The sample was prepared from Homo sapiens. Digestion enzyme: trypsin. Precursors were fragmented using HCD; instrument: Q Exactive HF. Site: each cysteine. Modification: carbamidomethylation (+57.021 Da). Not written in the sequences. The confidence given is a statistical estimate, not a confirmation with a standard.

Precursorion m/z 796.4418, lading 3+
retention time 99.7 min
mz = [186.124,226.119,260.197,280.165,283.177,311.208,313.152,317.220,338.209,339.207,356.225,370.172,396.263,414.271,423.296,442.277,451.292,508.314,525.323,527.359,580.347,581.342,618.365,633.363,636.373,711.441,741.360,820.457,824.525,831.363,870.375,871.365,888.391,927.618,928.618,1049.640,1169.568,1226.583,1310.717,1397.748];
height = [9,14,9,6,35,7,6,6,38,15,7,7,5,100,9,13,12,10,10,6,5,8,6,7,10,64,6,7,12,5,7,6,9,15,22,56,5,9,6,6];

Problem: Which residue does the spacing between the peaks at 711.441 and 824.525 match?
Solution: Peak-to-peak difference 113.084; matches leucine or isoleucine (L/I), residue mass 113.084.

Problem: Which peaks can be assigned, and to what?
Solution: 260.197: y2 +KI | 317.220: y3 +G | 414.271: y4 +P | 527.359: y5 +L | 711.441: y7 +PS | 356.225: y7^2+ | 824.525: y8 +L | 1049.640: y11 +PGA | 525.323: y11^2+ | 1310.717: y14 +GGM[Oxidation] | 1397.748: y15 +S | 338.209: b3 +[Gln->pyro-Glu]-QIL | 451.292: b4 +L | 508.314: b5 +G | 820.457: b8 +PNT | 396.263: y4-18 | 423.296: a4 | 186.124: internal GK | 226.119: internal PGA | 283.177: internal PGK | 313.152: internal PNT | 370.172: internal GPNT | 580.347: internal PSLPGK

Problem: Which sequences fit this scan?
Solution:
#1 [Gln->pyro-Glu]-QILLGPNTGLSGGM[Oxidation]PGALPSLPGKI: 99%